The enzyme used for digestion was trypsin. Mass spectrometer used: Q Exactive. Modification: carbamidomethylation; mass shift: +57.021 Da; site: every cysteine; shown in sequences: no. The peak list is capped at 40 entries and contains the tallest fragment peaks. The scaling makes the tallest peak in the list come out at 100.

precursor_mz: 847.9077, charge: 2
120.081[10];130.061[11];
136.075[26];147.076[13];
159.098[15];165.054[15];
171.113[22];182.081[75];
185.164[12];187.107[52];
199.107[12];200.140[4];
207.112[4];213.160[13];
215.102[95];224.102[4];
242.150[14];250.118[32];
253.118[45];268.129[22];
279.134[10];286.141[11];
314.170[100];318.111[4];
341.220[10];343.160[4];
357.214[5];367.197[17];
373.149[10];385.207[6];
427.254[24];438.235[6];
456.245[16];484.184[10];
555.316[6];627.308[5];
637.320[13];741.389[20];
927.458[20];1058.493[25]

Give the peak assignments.
182.081 y1 +Y
253.118 y2 +A
637.320 y6
215.102 b2 +DV
314.170 b3 +V
427.254 b4 +L
555.316 b5 +Q
741.389 b6 +W
927.458 b8 +GE
1058.493 b9 +M
187.107 a2
171.113 VA internal
185.164 VL-CO internal
199.107 PT internal
213.160 VL internal
242.150 LQ internal
268.129 PTS-H2O internal
286.141 PTS internal
318.111 GEM internal
341.220 VLQ internal
373.149 WGE internal
385.207 PTSV internal
456.245 PTSVA internal
136.075 Imm-Y

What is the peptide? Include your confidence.
DVVLQWGEMPTSVAY
Match probability: 0.99

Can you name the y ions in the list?
y1, y2 and y6.